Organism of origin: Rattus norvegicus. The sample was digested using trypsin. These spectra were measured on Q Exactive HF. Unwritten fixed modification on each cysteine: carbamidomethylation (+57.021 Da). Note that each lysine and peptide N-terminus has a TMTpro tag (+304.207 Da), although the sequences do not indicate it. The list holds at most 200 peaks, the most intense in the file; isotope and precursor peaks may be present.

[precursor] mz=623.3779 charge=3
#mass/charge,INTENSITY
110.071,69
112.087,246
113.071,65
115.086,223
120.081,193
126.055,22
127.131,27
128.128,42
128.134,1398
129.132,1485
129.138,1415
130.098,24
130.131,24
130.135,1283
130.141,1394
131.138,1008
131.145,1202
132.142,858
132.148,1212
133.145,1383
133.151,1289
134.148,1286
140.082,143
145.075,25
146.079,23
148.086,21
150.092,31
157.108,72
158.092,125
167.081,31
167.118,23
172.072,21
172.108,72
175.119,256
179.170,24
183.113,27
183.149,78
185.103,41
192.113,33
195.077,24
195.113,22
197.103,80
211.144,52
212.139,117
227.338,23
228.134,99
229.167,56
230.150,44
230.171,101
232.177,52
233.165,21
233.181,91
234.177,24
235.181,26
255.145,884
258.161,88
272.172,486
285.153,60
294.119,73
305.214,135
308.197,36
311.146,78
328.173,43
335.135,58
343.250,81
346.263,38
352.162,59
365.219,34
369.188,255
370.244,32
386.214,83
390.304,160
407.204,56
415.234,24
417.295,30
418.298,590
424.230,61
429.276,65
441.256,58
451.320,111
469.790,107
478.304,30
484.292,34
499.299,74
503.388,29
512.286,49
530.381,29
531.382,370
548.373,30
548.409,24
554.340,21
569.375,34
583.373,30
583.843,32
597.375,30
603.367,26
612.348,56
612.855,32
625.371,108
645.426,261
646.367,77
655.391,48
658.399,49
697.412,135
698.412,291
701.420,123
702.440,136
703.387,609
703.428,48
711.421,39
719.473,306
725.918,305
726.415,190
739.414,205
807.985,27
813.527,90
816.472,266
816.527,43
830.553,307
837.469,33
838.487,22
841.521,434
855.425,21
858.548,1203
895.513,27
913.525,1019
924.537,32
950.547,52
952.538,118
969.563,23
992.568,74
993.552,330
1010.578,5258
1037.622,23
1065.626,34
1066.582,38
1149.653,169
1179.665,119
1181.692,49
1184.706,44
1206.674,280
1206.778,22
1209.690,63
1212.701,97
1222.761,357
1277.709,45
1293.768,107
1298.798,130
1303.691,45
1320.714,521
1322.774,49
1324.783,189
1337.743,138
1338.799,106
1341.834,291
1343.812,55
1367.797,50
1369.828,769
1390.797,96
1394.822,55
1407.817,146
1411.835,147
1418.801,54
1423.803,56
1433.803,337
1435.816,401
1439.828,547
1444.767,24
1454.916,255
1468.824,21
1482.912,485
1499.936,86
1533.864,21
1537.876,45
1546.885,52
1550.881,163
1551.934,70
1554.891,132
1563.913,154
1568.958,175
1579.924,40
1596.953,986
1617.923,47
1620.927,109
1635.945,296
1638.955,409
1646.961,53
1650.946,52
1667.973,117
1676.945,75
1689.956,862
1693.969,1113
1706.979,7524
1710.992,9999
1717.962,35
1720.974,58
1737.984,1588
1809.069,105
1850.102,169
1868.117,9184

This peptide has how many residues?
14 residues long.

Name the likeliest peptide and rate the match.
LLNGRPPLGFLNPR
Certainty: 99%

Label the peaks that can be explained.
ion	m/z
y1	175.119
y2	272.172
y3	386.214
y4	499.299
y5	646.367
y6	703.387
y7	816.472
y8	913.525
y9	1010.578
y10²⁺	583.843
y11²⁺	612.348
y12	1337.743
y13²⁺	725.918
b1	418.298
b2	531.382
b3	645.426
b4	702.440
b5	858.548
b6²⁺	478.304
b8²⁺	583.373
b9	1222.761
b10	1369.828
b11	1482.912
b12	1596.953
y1-H2O	157.108
y1-NH3	158.092
y2-NH3	255.145
y3-NH3	369.188
y9-NH3	993.552
y10-NH3	1149.653
y11-NH3	1206.674
y12-NH3	1320.714
y13-NH3	1433.803
b5-NH3	841.521
b6-NH3²⁺	469.790
b9-NH3²⁺	603.367
b12-NH3	1579.924
a1	390.304
a2	503.388
a5	830.553
a10	1341.834
a11	1454.916
a12	1568.958
prec	1868.117
int LNG	285.153
int PPL	308.197
int NGR	328.173
int PPLG	365.219
int PLGF	415.234
int LNGR	441.256
int PPLGF	512.286
int PPLGFL	625.371
Imm-R-NH3	112.087
Imm-F	120.081
tag ion	305.214
tag reporter	127.131
tag reporter	128.128
tag reporter	128.134
tag reporter	129.132
tag reporter	129.138
tag reporter	130.131
tag reporter	130.135
tag reporter	130.141
tag reporter	131.138
tag reporter	131.145
tag reporter	132.142
tag reporter	132.148
tag reporter	133.145
tag reporter	133.151
tag reporter	134.148
y11²⁺ 13C	612.855
y13²⁺ 13C	726.415

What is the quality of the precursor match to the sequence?
The calculated m/z equals 623.3778; accordingly, the error equals +0.1 ppm.